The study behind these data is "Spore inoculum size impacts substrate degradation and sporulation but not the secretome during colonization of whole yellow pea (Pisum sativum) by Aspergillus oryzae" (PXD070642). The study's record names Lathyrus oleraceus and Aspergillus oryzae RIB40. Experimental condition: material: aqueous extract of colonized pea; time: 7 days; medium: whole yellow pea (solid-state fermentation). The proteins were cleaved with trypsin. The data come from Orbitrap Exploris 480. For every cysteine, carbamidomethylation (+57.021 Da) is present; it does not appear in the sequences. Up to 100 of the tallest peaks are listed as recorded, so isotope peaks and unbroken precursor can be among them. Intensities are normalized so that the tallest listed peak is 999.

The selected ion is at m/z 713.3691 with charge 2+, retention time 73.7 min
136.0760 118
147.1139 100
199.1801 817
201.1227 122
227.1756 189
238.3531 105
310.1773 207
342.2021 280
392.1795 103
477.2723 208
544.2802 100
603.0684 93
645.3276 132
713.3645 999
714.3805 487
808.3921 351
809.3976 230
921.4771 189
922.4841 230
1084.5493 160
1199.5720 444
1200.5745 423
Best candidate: LLDYIYTSFYK
Confidence in the match: high
Chemical formula: C71H100N12O19; Theoretical neutral mass: 1424.7228 Da; Backbone bonds with an ion: 8 of 10; From protein: Probable alpha/beta-glucosidase agdC (agdC, Q2UQV7)
Peak labels:
136.0760 Y immonium
147.1139 y1
199.1801 a2
227.1756 b2
310.1773 y2
342.2021 b3
544.2802 y4
645.3276 y5
808.3921 y6
809.3976 y6+i
921.4771 y7
1084.5493 y8
1199.5720 y9
1200.5745 y9+i